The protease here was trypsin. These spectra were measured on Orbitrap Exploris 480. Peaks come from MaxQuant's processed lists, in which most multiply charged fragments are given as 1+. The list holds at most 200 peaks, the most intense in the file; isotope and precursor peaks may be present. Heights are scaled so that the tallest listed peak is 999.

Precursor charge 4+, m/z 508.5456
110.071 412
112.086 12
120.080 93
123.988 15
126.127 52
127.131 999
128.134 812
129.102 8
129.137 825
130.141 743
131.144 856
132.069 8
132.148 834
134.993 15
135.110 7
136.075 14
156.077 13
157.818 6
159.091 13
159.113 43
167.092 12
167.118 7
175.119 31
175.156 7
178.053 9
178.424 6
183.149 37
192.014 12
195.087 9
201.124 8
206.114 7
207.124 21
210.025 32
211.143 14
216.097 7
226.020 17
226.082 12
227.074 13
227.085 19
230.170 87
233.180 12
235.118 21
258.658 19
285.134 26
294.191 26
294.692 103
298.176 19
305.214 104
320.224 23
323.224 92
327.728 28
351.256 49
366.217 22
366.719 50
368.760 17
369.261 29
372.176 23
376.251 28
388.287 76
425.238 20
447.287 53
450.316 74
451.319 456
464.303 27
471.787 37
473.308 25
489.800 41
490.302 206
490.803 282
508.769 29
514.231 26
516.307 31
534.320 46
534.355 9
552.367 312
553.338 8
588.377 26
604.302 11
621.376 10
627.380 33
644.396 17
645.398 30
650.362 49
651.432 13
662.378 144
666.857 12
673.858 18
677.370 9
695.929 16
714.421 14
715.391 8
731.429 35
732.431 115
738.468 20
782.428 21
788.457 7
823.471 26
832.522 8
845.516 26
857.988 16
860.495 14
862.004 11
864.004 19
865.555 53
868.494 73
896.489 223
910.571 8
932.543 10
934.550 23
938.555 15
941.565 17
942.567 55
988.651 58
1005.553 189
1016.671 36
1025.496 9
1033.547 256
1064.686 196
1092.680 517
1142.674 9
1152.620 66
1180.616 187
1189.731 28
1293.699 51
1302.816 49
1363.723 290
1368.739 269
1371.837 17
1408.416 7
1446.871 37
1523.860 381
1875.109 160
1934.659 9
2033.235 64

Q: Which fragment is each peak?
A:
451.319 → y1+
552.367 → y2+
651.432 → y3+
738.468 → y4+
376.251 → b1+
447.287 → b2+
534.320 → b3+
662.378 → b4+
896.489 → b6+
1033.547 → b7+
1180.616 → b8+
1293.699 → b9+
534.355 → y2-H2O+
490.803 → y6-H2O++
516.307 → b3-H2O+
868.494 → a6+
1005.553 → a7+
1152.620 → a8+
372.176 → internal PHH
110.071 → imm H
120.080 → imm F
305.214 → tag ion
126.127 → reporter
127.131 → reporter
128.134 → reporter
129.137 → reporter
130.141 → reporter
131.144 → reporter
132.148 → reporter

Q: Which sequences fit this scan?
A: (+304.21)-AASQPHHFLSVTK(+304.21) [confident, 99%]

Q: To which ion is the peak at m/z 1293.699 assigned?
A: At m/z 1293.699: b9+, corresponding to the first 9 residues (AASQPHHFL), charge 1+.